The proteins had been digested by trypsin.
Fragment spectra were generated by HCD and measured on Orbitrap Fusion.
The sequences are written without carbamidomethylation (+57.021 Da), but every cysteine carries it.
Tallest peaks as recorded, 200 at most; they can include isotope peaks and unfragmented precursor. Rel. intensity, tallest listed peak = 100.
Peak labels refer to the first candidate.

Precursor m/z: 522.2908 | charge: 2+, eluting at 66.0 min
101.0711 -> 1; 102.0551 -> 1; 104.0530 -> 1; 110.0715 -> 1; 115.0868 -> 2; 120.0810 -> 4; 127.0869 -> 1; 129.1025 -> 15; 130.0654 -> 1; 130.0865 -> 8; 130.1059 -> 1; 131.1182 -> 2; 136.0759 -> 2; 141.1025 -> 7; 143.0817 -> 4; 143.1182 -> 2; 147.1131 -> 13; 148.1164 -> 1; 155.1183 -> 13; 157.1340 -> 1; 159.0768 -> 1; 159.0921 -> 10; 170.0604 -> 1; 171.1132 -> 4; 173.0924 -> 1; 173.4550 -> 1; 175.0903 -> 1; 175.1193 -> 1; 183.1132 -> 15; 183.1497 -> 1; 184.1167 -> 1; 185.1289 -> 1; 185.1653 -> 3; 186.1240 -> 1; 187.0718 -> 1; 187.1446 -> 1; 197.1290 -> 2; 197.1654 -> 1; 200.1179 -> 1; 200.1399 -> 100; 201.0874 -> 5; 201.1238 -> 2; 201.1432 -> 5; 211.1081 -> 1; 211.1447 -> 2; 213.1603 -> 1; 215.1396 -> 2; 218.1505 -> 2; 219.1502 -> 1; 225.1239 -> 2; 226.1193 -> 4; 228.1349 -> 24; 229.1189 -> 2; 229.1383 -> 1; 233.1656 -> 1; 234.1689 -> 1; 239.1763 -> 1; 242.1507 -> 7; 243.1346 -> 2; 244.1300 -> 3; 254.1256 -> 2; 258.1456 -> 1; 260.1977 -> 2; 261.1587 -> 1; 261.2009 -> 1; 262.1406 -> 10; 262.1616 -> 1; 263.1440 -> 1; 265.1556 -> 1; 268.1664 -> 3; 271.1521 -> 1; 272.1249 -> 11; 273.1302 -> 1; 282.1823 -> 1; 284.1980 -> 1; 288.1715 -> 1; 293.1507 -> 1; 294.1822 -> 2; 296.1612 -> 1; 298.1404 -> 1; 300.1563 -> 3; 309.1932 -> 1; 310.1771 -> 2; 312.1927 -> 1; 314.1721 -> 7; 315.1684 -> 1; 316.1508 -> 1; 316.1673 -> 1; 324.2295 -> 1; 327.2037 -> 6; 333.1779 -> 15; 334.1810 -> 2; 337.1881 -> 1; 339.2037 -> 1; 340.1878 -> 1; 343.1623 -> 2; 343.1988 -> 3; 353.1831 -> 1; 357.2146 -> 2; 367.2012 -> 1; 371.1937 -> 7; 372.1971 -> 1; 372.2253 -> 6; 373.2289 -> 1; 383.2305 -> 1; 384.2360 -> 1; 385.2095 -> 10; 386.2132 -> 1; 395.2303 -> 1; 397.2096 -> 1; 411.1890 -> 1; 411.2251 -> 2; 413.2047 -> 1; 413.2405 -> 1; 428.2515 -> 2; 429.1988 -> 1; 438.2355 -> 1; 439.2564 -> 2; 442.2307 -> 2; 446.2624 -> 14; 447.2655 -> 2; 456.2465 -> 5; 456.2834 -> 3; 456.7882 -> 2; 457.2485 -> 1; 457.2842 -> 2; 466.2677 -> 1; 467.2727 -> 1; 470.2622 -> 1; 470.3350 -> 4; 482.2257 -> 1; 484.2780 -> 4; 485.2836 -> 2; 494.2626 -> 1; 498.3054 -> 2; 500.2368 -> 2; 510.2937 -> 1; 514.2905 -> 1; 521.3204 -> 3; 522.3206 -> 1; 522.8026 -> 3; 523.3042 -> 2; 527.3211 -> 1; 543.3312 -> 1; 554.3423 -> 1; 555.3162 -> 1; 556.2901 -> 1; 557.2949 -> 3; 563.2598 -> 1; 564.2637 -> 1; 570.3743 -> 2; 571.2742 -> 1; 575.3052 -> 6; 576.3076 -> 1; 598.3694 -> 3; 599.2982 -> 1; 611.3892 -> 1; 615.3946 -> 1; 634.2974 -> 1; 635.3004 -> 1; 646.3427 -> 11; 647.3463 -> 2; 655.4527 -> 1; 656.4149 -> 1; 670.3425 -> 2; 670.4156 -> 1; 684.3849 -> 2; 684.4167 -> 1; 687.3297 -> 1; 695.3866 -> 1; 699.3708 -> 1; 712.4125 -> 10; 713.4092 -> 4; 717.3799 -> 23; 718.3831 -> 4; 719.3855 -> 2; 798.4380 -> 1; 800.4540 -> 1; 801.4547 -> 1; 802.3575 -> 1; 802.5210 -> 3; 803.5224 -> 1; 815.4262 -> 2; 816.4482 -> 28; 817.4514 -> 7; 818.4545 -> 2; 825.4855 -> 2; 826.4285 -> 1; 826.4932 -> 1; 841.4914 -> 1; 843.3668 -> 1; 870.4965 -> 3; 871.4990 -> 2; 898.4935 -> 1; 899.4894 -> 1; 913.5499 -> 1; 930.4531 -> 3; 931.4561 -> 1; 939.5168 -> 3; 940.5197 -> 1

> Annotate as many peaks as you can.
147.1131 y1 +K, 262.1406 y2 +D, 333.1779 y3 +A, 446.2624 y4 +L, 575.3052 y5 +E, 646.3427 y6 +A, 717.3799 y7 +A, 816.4482 y8 +V, 228.1349 b2 +NI, 327.2037 b3 +V, 129.1025 y1-H2O, 130.0865 y1-NH3, 244.1300 y2-H2O, 315.1684 y3-H2O, 316.1508 y3-NH3, 428.2515 y4-H2O, 557.2949 y5-H2O, 699.3708 y7-H2O, 798.4380 y8-H2O, 211.1081 b2-NH3, 309.1932 b3-H2O, 310.1771 b3-NH3, 200.1399 a2, 115.0868 internal AA-CO, 143.0817 internal AA, 143.1182 internal VA-CO, 157.1340 internal LA-CO, 159.0768 internal AD-CO, 171.1132 internal VA, 173.0924 internal AE-CO, 185.1289 internal LA, 185.1653 internal IV-CO, 187.0718 internal AD, 201.0874 internal AE, 213.1603 internal IV, 215.1396 internal EL-CO, 225.1239 internal EL-H2O, 242.1507 internal VAA, 243.1346 internal EL, 272.1249 internal AAE, 284.1980 internal IVA, 296.1612 internal AEL-H2O, 300.1563 internal LAD, 314.1721 internal AEL, 371.1937 internal VAAE, 385.2095 internal AAEL, 429.1988 internal ELAD, 102.0551 imm E, 130.1059 y1-H2O M+1, 148.1164 y1 M+1, 201.1432 a2 M+1, 229.1383 b2 M+1, 263.1440 y2 M+1, 273.1302 internal AAE M+1, 334.1810 y3 M+1, 372.1971 internal VAAE M+1, 386.2132 internal AAEL M+1, 447.2655 y4 M+1, 576.3076 y5 M+1, 647.3463 y6 M+1, 718.3831 y7 M+1, 719.3855 y7 M+2, 817.4514 y8 M+1, 818.4545 y8 M+2

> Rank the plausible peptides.
NIVAAELADK
P(correct): 99%
Probable second peptide in the scan: NRLTLNWK (2+, m/z 522.80): 271.1521 b2, 384.2360 b3, 485.2836 b4, 598.3694 b5, 712.4125 b6, 898.4935 b7